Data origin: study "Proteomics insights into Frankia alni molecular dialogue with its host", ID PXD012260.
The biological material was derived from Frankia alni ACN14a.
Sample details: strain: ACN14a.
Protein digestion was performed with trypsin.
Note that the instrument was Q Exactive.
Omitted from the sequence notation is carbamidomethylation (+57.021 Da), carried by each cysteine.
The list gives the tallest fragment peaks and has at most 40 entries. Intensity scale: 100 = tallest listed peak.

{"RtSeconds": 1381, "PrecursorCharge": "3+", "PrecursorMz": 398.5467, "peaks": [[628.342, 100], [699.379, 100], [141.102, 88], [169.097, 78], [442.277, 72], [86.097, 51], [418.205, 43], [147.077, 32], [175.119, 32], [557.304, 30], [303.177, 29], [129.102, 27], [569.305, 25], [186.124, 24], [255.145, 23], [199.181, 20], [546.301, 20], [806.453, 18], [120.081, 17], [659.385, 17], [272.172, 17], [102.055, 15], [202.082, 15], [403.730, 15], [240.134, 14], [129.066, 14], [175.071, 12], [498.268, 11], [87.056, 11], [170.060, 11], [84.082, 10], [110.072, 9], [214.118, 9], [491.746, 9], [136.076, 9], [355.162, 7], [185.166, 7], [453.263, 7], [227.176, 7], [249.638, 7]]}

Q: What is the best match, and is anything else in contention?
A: SSNVFLKN[Deamidated]GAR 0.99

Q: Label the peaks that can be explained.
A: imm. L/I at 86.097, y4 at 418.205, a2 at 147.077, y1 at 175.119, y3 at 303.177, y5 at 546.301, y7 at 806.453, imm. F at 120.081, y6 at 659.385, y7^2 at 403.730, b2 at 175.071, imm. N at 87.056, imm. K-17 at 84.082, y8^2 at 453.263

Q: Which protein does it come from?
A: Pup--protein ligase (pafA, Q0RLT2), residues 43 to 53.

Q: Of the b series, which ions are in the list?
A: b2.

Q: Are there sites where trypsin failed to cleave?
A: 1 skipped, after K7.

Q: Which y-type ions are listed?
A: y1, y3, y4, y5, y6, y7 and y8.